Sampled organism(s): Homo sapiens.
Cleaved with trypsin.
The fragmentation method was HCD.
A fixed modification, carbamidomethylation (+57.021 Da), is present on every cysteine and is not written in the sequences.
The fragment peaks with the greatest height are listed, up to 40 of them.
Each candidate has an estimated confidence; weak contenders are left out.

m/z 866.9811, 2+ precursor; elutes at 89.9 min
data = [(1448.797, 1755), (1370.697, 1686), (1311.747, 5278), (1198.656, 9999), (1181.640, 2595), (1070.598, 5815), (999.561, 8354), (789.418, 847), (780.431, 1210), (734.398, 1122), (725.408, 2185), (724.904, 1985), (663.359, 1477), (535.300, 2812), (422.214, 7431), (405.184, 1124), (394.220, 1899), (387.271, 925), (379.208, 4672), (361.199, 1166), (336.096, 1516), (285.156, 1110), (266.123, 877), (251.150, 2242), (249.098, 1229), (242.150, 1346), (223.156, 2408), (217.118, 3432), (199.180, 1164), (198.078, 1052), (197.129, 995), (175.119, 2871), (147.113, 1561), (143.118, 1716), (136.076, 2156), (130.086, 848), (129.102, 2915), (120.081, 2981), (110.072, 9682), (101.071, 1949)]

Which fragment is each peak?
y1 at 175.12; y3 at 387.27; y6 at 789.42; y8 at 999.56; y9 at 1070.60; y10 at 1198.66; y11 at 1311.75; y12 at 1448.80; y12++ at 724.90; b2 at 285.16; b3 at 422.21; b4 at 535.30; b5 at 663.36; b6 at 734.40; y10-NH3 at 1181.64; b3-NH3 at 405.18; a1 at 129.10; a3 at 394.22; internal HI-CO at 223.16; internal IQ at 242.15; internal HI at 251.15; internal QH at 266.12; internal QHI at 379.21; Q immonium at 101.07; H immonium at 110.07; y12++ 13C at 725.41

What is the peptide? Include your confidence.
[Carbamyl]-LQHIQAPLSWELVR
Probability correct: 0.99